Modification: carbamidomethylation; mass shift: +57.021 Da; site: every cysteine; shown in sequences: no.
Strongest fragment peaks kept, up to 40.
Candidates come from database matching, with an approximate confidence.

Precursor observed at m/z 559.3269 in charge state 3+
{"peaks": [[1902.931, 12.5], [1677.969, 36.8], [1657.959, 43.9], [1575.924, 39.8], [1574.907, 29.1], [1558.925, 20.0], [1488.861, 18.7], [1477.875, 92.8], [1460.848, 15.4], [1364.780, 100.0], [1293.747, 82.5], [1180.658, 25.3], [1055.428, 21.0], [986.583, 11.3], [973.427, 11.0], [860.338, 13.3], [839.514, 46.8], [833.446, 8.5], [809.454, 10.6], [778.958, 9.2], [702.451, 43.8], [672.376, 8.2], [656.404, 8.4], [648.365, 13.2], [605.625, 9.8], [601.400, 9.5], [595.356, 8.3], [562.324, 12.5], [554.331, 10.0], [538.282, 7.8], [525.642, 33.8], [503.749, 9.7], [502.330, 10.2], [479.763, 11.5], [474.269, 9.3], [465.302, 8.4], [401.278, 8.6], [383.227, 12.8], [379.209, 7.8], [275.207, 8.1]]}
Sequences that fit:
1. TPLALGHFHTVTLLR | 99%
PTMs: none; Calculated mass: 1674.9570 Da; Share of listed intensity explained: 62%; Cleavages seen: 11 of 14; Source protein: Basement membrane-specific heparan sulfate proteoglycan core protein (HSPG2, P98160); Location: 3750-3764; Species: Homo sapiens; Precursor neutral mass: 1674.959 Da; Termini: one end was not made by the enzyme; Residues whose order the peaks leave open: T12-R15
Fragment ions:
379.209 → int. ALGH
383.227 → b4
502.330 → y4
525.642 → y14 3+
538.282 → b10 2+
562.324 → y9 2+
601.400 → y5
672.376 → b7-H2O
702.451 → y6
778.958 → y14-H2O 2+
839.514 → y7
986.583 → y8
1180.658 → y10
1293.747 → y11
1364.780 → y12
1460.848 → y13-NH3
1477.875 → y13
1574.907 → y14

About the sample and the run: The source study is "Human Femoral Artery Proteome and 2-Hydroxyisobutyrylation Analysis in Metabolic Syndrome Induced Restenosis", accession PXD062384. Sample origin: Homo sapiens. Enzyme used for proteolysis: trypsin. The data come from timsTOF Pro. Processing: isotope clusters collapsed and converted to charge 1; other peaks left as measured.